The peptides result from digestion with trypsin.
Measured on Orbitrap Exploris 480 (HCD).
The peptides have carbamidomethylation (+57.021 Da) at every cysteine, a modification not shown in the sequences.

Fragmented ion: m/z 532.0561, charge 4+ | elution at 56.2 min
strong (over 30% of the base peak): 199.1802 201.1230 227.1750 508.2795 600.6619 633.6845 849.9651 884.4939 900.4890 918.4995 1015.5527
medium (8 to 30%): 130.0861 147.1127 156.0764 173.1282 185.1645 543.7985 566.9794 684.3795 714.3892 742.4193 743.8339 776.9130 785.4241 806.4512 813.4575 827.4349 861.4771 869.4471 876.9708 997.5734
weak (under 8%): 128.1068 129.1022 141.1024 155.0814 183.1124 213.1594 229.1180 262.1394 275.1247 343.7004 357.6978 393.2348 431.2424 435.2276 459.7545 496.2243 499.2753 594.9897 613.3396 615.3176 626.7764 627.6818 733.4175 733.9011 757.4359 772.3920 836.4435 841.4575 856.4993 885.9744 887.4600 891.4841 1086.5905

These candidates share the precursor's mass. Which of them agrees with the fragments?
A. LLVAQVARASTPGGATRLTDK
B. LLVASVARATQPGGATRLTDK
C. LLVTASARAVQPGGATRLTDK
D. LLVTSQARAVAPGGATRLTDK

D - LLVTSQARAVAPGGATRLTDK. Looking at matched b and y ions, we get 13 for A, 13 for B, 15 for C and 19 for D.

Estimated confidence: 99%
Fragment annotation: 129.1022 (y1-H2O); 130.0861 (y1-NH3); 147.1127 (y1); 155.0814 (int. PG); 173.1282 (int. VT-CO); 183.1124 (int. VT-H2O); 185.1645 (int. LV-CO); 199.1802 (a2); 201.1230 (int. VT); 213.1594 (int. LV); 227.1750 (b2); 262.1394 (y2); 431.2424 (y8(2+)); 459.7545 (y9(2+)); 499.2753 (y10-H2O(2+)); 508.2795 (y10(2+)); 543.7985 (y11(2+)); 566.9794 (y17(3+)); 600.6619 (y18(3+)); 633.6845 (y19(3+)); 733.4175 (y6); 733.9011 (y15-NH3(2+)); 742.4193 (y15(2+)); 806.4512 (y16(2+)); 841.4575 (y17-NH3(2+)); 849.9651 (y17(2+)); 861.4771 (y8); 891.4841 (y18-H2O(2+)); 900.4890 (y18(2+)); 918.4995 (y9); 1015.5527 (y10); 1086.5905 (y11)